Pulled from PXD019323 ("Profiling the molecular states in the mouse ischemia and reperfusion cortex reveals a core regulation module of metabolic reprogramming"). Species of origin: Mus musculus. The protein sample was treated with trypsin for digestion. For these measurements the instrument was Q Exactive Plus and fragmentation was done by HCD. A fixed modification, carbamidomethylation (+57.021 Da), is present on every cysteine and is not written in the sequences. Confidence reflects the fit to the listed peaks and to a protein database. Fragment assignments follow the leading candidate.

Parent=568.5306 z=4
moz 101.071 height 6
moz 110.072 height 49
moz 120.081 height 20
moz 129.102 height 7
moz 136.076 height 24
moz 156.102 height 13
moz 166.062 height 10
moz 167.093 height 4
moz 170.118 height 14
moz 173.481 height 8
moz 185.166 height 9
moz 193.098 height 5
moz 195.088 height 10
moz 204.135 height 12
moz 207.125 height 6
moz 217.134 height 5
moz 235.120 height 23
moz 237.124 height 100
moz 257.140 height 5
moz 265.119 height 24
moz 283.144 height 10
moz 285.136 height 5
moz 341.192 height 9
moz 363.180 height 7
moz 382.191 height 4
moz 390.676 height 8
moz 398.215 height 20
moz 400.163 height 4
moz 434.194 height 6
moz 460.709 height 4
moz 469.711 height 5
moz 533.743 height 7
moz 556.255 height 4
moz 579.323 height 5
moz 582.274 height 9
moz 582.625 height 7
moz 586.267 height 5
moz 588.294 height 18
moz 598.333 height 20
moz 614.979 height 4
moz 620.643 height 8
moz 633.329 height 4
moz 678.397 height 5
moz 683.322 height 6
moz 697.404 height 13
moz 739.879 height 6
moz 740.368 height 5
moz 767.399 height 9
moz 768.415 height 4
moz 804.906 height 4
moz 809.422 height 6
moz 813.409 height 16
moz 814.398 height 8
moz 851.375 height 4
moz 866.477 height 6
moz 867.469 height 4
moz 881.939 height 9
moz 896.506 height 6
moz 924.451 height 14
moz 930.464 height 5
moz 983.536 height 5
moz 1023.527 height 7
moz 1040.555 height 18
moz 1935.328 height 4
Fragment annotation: y2 +GK 204.135, y3 +H 341.192, y4 +G 398.215, y5 +K[+72.0211] 598.333, y6 +V 697.404, y8 +AQ 896.506, y9 +S 983.536, y10 +G 1040.555, y14++ 739.879, y15++ +F 813.409, y16++ +H 881.939, y16+++ 588.294, y17++ +P 930.464, y17+++ 620.643, b2 +TY 265.119, y1-H2O 129.102, y10-NH3 1023.527, y15-NH3++ 804.906, a2 237.124, internal HG-CO 167.093, internal HG 195.088, internal PH-CO 207.125, internal PH 235.120, internal HF-CO 257.140, internal HF 285.136, internal FPH 382.191, internal HFD 400.163, internal PHFDVS 683.322, immonium Q 101.071, immonium H 110.072, immonium F 120.081, immonium Y 136.076
Rank 1: TYFPHFDVSHGSAQVK[+72.0211]GHGK, very likely
Mods: lactylation on K16 | Molecular formula: C103H147N29O30 | Precursor error: +2.8 ppm | Share of listed intensity explained: 69% | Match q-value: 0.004